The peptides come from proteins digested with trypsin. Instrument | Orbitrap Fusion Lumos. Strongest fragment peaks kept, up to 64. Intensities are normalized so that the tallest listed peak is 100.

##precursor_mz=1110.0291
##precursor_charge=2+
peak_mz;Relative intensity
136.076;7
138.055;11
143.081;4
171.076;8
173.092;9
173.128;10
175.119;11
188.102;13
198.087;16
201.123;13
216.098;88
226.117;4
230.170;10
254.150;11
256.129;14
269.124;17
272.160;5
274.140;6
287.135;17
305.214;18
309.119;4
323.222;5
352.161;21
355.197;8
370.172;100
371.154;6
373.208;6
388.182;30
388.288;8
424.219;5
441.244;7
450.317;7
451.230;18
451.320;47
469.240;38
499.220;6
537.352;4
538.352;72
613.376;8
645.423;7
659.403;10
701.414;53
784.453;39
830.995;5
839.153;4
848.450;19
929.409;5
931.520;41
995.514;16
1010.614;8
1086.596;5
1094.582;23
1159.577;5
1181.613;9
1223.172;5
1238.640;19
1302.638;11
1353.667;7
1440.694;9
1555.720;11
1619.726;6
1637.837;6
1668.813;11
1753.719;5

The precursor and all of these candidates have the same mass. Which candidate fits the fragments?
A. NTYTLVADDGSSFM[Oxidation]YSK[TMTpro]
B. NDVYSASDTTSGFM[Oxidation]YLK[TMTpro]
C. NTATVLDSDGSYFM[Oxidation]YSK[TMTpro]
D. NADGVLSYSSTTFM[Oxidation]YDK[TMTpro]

C. Totals of matched b and y ions: 6 for A, 1 for B, 10 for C and 1 for D.

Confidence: near certain
Matched peaks: Y immonium 136.076 | int. TA 173.092 | int. TV-CO 173.128 | a2 188.102 | b2-H2O 198.087 | int. TV 201.123 | b2 216.098 | int. ATV-H2O 254.150 | int. TAT-H2O 256.129 | b3-H2O 269.124 | int. ATV 272.160 | int. TAT 274.140 | b3 287.135 | intact tag 305.214 | b4-H2O 370.172 | b4-NH3 371.154 | int. TATV 373.208 | b4 388.182 | y1 451.320 | b5-H2O 469.240 | y2 538.352 | y3 701.414 | y4-CH4SO 784.453 | y4 848.450 | y5-CH4SO 931.520 | y5 995.514 | y6-CH4SO 1094.582 | y7-CH4SO 1181.613 | y8-CH4SO 1238.640 | y8 1302.638 | y9-CH4SO 1353.667 | y10-CH4SO 1440.694 | y11-CH4SO 1555.720 | y11 1619.726 | y12-CH4SO 1668.813